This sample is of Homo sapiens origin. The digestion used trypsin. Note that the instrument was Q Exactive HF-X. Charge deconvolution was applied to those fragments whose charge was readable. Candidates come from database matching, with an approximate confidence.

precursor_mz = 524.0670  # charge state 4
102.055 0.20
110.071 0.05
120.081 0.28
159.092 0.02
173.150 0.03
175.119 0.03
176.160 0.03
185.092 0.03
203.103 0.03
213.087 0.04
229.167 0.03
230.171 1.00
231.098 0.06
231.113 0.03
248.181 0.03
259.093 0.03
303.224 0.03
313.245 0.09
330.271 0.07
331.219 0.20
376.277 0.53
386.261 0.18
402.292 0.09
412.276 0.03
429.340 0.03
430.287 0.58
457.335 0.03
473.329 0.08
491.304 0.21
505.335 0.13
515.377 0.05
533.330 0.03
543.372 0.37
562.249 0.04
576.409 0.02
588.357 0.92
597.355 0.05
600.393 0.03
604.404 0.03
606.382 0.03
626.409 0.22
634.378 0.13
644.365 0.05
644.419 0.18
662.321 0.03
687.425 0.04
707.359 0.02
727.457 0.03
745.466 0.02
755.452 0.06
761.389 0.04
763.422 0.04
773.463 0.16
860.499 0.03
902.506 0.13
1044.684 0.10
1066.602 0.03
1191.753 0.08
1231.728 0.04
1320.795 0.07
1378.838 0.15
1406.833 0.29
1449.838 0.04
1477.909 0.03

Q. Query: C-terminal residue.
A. Lysine, i.e. K.

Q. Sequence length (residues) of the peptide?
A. The peptide is 12 residues long.

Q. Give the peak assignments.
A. [(376.277, "y1 +K[+229.1629]"), (491.304, "y2 +D"), (588.357, "y3 +P"), (687.425, "y4 +V"), (1044.684, "y5 +K[+229.1629]"), (1191.753, "y6 +F"), (1320.795, "y7 +E"), (1449.838, "y8 +E"), (331.219, "b1 +[+229.1629]-T"), (430.287, "b2 +V"), (543.372, "b3 +I"), (644.419, "b4 +T"), (773.463, "b5 +E"), (902.506, "b6 +E"), (1406.833, "b8 +FK[+229.1629]"), (412.276, "b2-H2O"), (626.409, "b4-H2O"), (755.452, "b5-H2O"), (303.224, "a1"), (402.292, "a2"), (515.377, "a3"), (745.466, "a5"), (1378.838, "a8"), (185.092, "internal PD-CO"), (203.103, "internal TE-CO"), (213.087, "internal PD"), (231.098, "internal TE"), (259.093, "internal EE"), (429.340, "internal K[+229.1629]V-CO"), (457.335, "internal K[+229.1629]V"), (505.335, "internal FK[+229.1629]"), (604.404, "internal FK[+229.1629]V"), (634.378, "internal EFK[+229.1629]"), (763.422, "internal EEFK[+229.1629]"), (102.055, "immonium E"), (120.081, "immonium F"), (230.171, "tag ion")]

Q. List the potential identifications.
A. [+229.1629]-TVITEEFK[+229.1629]VPDK[+229.1629]
Confidence: 99%

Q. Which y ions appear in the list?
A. y1, y2, y3, y4, y5, y6, y7 and y8.

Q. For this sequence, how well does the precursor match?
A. The m/z should be 524.0670 in theory, so the error is 0.0 ppm.

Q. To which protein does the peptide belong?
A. Far upstream element-binding protein 3 (FUBP3, Q96I24), residues 76 to 87.

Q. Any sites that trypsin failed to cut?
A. 1 altogether: after K8.